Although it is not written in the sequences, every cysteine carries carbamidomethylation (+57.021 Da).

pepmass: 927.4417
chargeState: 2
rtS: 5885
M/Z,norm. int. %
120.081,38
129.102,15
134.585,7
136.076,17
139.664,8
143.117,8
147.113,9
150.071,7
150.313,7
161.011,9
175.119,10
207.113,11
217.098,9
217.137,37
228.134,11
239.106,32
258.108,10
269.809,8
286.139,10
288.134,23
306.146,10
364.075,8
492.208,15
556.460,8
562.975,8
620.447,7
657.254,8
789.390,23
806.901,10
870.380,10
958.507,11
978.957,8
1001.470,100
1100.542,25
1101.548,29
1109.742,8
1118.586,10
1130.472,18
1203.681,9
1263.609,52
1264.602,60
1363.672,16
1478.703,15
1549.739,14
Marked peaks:
- 175.119: y1
- 789.390: y6
- 1001.470: y8
- 1100.542: y9
- 1263.609: y10
- 306.146: b3
- 492.208: b5
- 217.098: b2-H2O
- 288.134: b3-H2O
- 207.113: a2
- 258.108: AAD internal
- 286.139: ADV internal
- 657.254: PDEWE internal
- 120.081: imm(F)
- 136.076: imm(Y)
- 1101.548: y9 iso1
Plausible peptides:
#1 FSAADVYVPDEWEVAR	highly likely
Formula: C85H120N20O27
Precursor error: +3.1 ppm
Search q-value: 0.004
Source protein: Insulin-like growth factor 1 receptor (IGF1R, P08069)
Location: 981-996
Taxon: Homo sapiens
Cleavage: one end was not made by the enzyme
Order taken from the database: F1-A3, A4-D5, P9-D10, E11-A15

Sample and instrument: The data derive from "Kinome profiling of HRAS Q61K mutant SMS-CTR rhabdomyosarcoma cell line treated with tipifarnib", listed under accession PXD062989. The sample derives from Homo sapiens. The sample: strain: SMS-CTR; material: rhabdomyosarcoma cell line; genotype: HRAS Q61K mutant; extract: multiplexed kinase inhibitor bead enrichment. Digestion of the proteins employed trypsin. Mass spectrometer Q Exactive HF, fragmentation HCD.